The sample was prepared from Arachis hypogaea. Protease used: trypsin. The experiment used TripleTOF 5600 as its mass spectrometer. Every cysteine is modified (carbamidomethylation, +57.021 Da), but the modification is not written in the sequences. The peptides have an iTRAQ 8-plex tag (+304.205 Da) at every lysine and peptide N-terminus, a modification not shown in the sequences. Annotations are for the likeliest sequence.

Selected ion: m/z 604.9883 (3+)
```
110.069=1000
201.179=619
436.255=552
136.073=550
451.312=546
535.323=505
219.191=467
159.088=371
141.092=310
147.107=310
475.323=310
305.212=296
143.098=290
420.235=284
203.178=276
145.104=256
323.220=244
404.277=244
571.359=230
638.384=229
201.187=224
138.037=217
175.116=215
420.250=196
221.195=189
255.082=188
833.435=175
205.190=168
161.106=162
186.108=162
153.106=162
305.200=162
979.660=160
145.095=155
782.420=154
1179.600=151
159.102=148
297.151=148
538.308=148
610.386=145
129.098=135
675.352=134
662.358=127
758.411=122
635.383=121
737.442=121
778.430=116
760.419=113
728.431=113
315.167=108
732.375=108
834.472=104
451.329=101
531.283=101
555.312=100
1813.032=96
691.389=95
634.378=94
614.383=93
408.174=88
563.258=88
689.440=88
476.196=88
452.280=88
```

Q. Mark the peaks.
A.
* 175.12 = y1
* 538.31 = y4
* 675.35 = y5
* 732.38 = y6
* 833.44 = y7
* 436.26 = b1
* 535.32 = b2
* 634.38 = b3
* 778.43 = b5
* 760.42 = b5-H2O
* 110.07 = immonium H
* 136.07 = immonium Y
* 305.21 = intact tag

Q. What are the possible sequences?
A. MVVGSMATGHLYSR
Certainty: very high